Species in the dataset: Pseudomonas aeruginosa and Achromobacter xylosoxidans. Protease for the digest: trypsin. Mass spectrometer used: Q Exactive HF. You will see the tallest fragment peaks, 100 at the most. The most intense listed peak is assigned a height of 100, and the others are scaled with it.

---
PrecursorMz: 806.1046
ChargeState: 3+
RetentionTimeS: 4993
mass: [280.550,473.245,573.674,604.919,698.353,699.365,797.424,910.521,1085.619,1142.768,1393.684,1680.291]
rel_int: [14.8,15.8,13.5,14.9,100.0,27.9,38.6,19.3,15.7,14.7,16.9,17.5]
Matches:
  LHGLTVDWLSGVDILVPQGPGSR [60%]
  something else [40%]
Observed mass: 2415.292 Da
Peak labels: 473.25 (y5), 698.35 (y7), 797.42 (y8), 910.52 (y9), 1393.68 (b13)